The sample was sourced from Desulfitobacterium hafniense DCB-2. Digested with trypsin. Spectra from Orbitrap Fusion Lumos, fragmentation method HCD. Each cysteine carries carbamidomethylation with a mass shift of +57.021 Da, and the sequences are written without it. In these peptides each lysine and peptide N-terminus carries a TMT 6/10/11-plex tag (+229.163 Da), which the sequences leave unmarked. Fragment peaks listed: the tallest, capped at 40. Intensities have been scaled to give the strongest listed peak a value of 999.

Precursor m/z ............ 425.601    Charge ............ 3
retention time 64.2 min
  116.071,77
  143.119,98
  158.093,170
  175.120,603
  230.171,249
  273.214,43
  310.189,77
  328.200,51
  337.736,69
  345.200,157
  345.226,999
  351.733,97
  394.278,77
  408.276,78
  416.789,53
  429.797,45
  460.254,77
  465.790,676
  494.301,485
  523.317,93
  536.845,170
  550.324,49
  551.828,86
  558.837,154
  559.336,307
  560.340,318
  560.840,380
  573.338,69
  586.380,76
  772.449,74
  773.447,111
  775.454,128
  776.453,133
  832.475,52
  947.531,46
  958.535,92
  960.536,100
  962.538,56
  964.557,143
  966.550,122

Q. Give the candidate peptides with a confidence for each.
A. {"DKLDGIR": "firm"}

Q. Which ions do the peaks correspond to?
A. 175.12 = y1; 345.23 = y3; 460.25 = y4; 573.34 = y5; 345.20 = b1; 351.73 = b2 2+; 408.28 = b3 2+; 465.79 = b4 2+; 494.30 = b5 2+; 158.09 = y1-NH3; 328.20 = y3-NH3; 586.38 = internal KLD; 230.17 = cleaved tag

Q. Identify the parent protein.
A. Uncharacterized protein (Dhaf_0837, B8FX14), residues 206 to 212.